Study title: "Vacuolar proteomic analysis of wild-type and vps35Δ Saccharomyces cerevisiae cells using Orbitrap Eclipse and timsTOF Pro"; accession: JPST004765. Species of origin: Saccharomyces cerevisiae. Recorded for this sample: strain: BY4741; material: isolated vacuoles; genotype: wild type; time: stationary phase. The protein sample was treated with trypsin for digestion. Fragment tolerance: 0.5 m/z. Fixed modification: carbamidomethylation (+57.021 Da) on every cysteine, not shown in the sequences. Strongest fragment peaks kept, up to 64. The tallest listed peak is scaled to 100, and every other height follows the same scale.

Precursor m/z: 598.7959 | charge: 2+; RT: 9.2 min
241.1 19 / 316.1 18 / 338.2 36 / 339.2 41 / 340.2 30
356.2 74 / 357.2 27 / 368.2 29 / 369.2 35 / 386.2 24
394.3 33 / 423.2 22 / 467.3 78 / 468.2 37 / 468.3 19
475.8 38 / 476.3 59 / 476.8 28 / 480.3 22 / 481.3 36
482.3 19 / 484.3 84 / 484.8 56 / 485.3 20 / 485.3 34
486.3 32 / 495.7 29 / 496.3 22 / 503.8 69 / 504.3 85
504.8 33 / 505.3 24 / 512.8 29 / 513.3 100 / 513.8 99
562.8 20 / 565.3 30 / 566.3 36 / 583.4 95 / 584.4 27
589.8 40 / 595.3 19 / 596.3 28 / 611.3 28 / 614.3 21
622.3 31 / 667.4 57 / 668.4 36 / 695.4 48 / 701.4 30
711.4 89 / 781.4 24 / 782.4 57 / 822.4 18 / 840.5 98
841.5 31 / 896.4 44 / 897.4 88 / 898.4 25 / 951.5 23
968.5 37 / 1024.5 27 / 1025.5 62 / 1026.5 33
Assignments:
356.2,y3
484.3,y4
583.4,y5
711.4,y6
840.5,y7
968.5,y8
484.8,y8++
357.2,b3
614.3,b5
565.3,y5-H2O
822.4,y7-H2O
951.5,y8-NH3
339.2,b3-H2O
596.3,b5-H2O
695.4,b6-H2O
589.8,parent-H2O++
584.4,y5 isotope
Possible identities:
* EVQEQVQHTV: high
Chemical formula: C50H81N15O19
Precursor mass error: -5.1 ppm
Cleavages seen: 6 of 9
Peptide ends: one end was not made by the enzyme
Residues whose order the peaks leave open: E1-V2, H8-V10